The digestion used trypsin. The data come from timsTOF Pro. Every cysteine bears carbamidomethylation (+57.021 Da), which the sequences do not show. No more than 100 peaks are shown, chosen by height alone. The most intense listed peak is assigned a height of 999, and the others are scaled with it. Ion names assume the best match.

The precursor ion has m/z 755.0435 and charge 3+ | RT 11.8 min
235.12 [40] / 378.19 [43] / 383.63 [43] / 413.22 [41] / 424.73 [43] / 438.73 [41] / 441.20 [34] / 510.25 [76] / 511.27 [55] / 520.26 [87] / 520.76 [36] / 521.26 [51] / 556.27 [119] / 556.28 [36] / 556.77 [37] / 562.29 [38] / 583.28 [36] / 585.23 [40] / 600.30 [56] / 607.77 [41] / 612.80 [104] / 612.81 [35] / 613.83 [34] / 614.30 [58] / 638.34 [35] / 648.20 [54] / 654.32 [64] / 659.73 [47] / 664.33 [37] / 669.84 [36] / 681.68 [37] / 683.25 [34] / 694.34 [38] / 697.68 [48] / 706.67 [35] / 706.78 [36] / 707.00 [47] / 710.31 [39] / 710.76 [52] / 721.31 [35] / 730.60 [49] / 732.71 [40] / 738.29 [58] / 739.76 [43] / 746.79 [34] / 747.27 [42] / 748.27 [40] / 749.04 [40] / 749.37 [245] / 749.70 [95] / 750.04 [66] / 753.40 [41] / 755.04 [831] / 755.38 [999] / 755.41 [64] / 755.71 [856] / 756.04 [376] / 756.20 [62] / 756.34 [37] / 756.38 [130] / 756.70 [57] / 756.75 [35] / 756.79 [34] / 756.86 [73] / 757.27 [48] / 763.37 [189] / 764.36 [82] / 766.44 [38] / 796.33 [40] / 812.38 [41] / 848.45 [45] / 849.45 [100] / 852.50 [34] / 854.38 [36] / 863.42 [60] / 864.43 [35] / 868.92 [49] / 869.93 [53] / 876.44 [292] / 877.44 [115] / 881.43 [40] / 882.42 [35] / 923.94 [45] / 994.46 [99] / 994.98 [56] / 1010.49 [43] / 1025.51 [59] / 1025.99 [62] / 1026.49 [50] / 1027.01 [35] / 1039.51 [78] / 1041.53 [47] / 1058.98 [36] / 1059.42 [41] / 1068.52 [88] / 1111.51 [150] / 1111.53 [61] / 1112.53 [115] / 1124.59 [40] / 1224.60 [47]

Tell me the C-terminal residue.
Lysine, symbol K.

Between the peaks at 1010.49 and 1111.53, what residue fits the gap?
The two peaks differ by 101.04; this matches threonine (T), residue mass 101.05.

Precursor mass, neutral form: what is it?
2262.109 Da; that is (m/z − 1.00728) times 3.

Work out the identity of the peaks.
{"413.22": "y3 +HEK", "510.25": "y4 +P", "881.43": "y7 +ENK", "1010.49": "y8 +E", "1111.53": "y9 +T", "556.27": "y9++", "1224.60": "y10 +I", "612.81": "y10++", "694.34": "y11++ +Y", "1025.51": "y17++", "600.30": "b6", "763.37": "b7 +Y", "876.44": "b8 +I", "438.73": "b8++", "1039.51": "b9 +Y", "520.26": "b9++", "863.42": "y7-H2O", "583.28": "b6-NH3", "511.27": "b9-H2O++", "868.92": "b15-NH3++", "749.04": "precursor-H2O+++", "749.37": "precursor-NH3+++", "755.04": "precursor+++", "520.76": "b9++ isotope", "556.77": "y9++ isotope", "749.70": "precursor-NH3+++ isotope", "750.04": "precursor-NH3+++ 2nd isotope", "755.38": "precursor+++ isotope", "755.71": "precursor+++ 2nd isotope", "756.04": "precursor+++ 3rd isotope", "864.43": "y7-H2O isotope", "877.44": "b8 isotope"}

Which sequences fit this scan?
GRPTTSYIYITEENKPHEK (high, 99%)

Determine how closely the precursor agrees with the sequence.
The computed m/z is 755.0500; the error is therefore -8.6 ppm.